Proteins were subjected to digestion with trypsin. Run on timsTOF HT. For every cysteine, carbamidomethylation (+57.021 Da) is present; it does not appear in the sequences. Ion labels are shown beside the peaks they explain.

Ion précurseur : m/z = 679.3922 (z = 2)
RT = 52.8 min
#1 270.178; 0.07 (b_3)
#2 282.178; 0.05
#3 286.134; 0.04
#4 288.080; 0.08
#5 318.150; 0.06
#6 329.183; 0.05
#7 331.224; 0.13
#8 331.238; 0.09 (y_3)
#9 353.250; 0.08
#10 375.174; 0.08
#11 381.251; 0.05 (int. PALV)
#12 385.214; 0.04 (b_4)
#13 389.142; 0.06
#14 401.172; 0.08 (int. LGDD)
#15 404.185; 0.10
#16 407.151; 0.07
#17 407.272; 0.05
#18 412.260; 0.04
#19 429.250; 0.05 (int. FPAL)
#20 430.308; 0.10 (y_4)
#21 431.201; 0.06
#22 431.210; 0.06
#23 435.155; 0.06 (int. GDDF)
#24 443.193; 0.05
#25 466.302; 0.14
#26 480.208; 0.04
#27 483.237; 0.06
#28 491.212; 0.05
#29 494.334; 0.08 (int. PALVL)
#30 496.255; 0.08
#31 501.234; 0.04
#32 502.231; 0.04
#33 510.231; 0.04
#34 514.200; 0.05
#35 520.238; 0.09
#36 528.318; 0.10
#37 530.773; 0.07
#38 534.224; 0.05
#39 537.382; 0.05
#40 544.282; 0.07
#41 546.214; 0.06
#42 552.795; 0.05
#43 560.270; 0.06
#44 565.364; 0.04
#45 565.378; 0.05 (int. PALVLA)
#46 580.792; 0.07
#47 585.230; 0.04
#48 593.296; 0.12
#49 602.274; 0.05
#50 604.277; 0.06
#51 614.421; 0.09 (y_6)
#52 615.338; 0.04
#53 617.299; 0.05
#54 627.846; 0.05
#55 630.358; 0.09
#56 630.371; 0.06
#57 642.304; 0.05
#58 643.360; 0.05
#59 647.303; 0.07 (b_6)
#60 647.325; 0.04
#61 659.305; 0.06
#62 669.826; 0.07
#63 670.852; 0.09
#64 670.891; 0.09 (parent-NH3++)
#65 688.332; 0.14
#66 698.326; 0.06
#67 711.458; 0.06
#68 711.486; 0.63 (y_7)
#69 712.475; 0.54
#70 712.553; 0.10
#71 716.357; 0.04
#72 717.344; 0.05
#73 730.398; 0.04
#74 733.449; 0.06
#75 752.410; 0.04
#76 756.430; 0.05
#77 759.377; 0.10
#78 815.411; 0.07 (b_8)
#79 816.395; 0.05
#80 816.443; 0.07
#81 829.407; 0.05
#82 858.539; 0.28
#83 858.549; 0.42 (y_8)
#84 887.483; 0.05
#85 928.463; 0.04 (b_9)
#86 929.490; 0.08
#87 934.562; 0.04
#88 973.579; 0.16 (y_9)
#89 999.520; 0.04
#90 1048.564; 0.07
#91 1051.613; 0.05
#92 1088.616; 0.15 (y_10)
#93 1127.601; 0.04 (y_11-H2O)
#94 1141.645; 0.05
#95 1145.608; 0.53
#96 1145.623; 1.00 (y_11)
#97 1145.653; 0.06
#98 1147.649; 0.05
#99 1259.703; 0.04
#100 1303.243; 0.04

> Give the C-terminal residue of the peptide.
Lysine [K].

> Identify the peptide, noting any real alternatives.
{"VLGDDFPALVLAK": "99%"}

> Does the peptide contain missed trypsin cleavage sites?
None were missed.